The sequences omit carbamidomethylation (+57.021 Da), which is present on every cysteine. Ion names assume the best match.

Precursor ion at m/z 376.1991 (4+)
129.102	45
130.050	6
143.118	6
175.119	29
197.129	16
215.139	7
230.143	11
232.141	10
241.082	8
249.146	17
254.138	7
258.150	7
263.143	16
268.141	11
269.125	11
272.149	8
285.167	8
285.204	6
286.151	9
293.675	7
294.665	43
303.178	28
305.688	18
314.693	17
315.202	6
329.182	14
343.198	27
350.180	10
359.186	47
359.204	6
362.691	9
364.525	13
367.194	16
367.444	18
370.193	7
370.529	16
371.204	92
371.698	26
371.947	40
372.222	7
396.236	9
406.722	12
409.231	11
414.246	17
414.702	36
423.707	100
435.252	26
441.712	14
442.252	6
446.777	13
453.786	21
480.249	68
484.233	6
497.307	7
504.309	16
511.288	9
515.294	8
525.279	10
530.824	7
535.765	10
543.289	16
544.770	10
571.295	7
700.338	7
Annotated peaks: {"y1+": 175.119, "y2+": 232.141, "y3+": 303.178, "y4++": 230.143, "y5++": 294.665, "y6++": 359.186, "y7++": 423.707, "y8++": 480.249, "y9++": 544.770, "b2+": 286.151, "b3+": 414.246, "b4+": 543.289, "b4++": 272.149, "y3-H2O+": 285.167, "y4-NH3+": 442.252, "y5-NH3+": 571.295, "y6-NH3+": 700.338, "y6-H2O++": 350.180, "y7-H2O++": 414.702, "y9-H2O++": 535.765, "b2-H2O+": 268.141, "b2-NH3+": 269.125, "b3-H2O+": 396.236, "b4-H2O+": 525.279, "b4-H2O++": 263.143, "a4+": 515.294, "precursor-H2O++++": 371.698, "RK internal": 285.204, "precursor-H2O++++ iso1": 371.947}
Ranked matches:
#1 ERKELEEERAGR (secure)
Molecular formula: C60H104N22O23; Protein match: Nuclear mitotic apparatus protein 1 (NUMA1, Q14980); Residues: 753-764; Organism: Homo sapiens; Order not fixed by the main ion series: E1-R2

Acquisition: Organism of origin: Homo sapiens. Sample conditions: clinical group: histologically normal; time: fetal; material: gut; extract: basic reversed-phase peptide fractionation; method: basic reversed-phase fractionation, LTQ Orbitrap Elite; fraction: 01. Digestion of the proteins employed trypsin. Frag. method: HCD.